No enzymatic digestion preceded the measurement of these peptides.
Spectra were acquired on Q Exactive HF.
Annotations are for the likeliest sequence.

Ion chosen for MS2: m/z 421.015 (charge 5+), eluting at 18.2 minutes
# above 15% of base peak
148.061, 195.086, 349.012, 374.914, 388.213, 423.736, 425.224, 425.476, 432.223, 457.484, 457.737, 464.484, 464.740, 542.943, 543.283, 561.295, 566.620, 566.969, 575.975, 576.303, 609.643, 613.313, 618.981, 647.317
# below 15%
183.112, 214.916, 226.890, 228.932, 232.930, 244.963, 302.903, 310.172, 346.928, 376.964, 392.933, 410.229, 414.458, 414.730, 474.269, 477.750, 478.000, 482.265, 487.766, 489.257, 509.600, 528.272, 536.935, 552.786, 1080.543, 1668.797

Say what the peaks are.
y1 = 148.06, b5 = 647.32, b6^2 = 388.21, b7^2 = 423.74, b8^2 = 487.77, b13^3 = 542.94, b14^3 = 575.98, b15^3 = 618.98, b7-H2O^2 = 414.73, b9-H2O^2 = 543.28

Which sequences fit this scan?
  [Gln->pyro-Glu]-QERLHKAQEEHRTVEVE [99%]

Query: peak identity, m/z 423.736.
What appears at m/z 423.736 is b7^2, namely the first 7 residues (QERLHKA), charge 2+.

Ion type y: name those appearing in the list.
y1.

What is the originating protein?
Stromal interaction molecule 1 (STIM1, Q13586), residues 262 to 278.